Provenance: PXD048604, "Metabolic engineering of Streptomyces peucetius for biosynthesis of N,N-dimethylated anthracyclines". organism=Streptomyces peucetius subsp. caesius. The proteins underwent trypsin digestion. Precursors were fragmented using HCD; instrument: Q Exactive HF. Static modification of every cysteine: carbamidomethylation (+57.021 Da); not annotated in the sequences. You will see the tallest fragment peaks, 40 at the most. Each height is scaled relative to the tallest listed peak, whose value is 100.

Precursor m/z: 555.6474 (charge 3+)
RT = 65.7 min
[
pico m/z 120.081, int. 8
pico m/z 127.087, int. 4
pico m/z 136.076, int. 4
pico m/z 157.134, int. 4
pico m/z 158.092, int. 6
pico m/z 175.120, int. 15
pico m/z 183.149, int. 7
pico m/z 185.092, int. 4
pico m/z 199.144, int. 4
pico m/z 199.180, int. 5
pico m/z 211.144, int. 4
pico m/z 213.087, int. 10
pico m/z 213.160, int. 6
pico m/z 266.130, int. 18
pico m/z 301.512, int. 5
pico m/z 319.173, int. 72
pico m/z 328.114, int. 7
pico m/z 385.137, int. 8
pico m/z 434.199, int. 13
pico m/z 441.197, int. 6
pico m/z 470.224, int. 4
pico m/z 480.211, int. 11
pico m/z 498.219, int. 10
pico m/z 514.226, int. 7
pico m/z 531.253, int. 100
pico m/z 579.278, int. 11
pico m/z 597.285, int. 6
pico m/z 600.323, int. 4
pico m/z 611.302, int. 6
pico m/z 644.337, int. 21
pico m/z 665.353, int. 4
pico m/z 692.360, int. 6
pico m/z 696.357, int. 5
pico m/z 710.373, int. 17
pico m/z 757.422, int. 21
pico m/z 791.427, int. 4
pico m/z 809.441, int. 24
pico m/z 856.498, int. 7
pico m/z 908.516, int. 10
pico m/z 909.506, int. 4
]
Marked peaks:
175.120 → y1
319.173 → y3
434.199 → y4
531.253 → y5
266.130 → y5++
644.337 → y6
757.422 → y7
498.219 → b5
611.302 → b6
710.373 → b7
809.441 → b8
908.516 → b9
158.092 → y1-NH3
514.226 → y5-NH3
480.211 → b5-H2O
692.360 → b7-H2O
791.427 → b8-H2O
470.224 → a5
183.149 → LP-CO internal
185.092 → PD-CO internal
199.144 → VV internal
211.144 → LP internal
213.087 → PD internal
213.160 → IV internal
328.114 → PDD internal
385.137 → GPDD internal
441.197 → PDDI internal
What it could be:
1) LGPDDIVVVLLPDSGR (confidence 99%)
Modified residues: none | Chemical formula: C74H125N19O24 | Precursor error: +3.5 ppm | Intensity explained: 85% | Bonds covered: 10 of 15 | Neutral mass: 1663.920 Da | Order not fixed by the main ion series: L1-D5, S14-G15